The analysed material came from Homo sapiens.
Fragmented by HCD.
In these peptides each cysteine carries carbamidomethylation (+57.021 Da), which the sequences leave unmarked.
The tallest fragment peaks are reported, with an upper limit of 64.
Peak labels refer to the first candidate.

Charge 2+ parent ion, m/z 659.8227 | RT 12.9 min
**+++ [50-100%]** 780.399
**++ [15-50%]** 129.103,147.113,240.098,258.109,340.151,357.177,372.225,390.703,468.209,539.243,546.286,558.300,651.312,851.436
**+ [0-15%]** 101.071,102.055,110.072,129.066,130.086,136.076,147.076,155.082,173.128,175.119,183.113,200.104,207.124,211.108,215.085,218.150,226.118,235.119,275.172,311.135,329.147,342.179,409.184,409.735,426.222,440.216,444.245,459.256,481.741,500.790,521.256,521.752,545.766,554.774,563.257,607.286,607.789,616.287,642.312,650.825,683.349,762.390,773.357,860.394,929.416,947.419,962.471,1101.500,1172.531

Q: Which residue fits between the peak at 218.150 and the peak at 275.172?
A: The separation is 57.022, consistent with glycine (G) at residue mass 57.021.

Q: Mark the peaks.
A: y1 = 147.11; y2 = 218.15; y3 = 275.17; y4 = 372.23; y5 = 459.26; y6 = 546.29; y7 = 683.35; y7(2+) = 342.18; y8 = 780.40; y8(2+) = 390.70; y9 = 851.44; y9(2+) = 426.22; y11(2+) = 554.77; b2 = 211.11; b3 = 340.15; b4 = 468.21; b5 = 539.24; b7 = 773.36; b8 = 860.39; b9 = 947.42; b11 = 1101.50; b12 = 1172.53; y1-18 = 129.10; y1-17 = 130.09; y8-18 = 762.39; y10-17 = 962.47; y10-17(2+) = 481.74; y11-18(2+) = 545.77; b9-18 = 929.42; a2 = 183.11; a4 = 440.22; prec-18(2+) = 650.83; prec-17(2+) = 651.31; int(GA) = 129.07; int(PG) = 155.08; int(QA) = 200.10; int(PH-28) = 207.12; int(PGA) = 226.12; int(PH) = 235.12; int(EQ-18) = 240.10; int(EQ) = 258.11; int(EQA-18) = 311.14; int(EQA) = 329.15; int(VEQ) = 357.18; int(PHSS) = 409.18; int(PHSSPG) = 563.26; immonium Q = 101.07; immonium E = 102.06; immonium H = 110.07

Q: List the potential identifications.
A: (-17.03)-QVEQAPHSSPGAK (99%)

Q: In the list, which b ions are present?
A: b2, b3, b4, b5, b7, b8, b9, b11 and b12.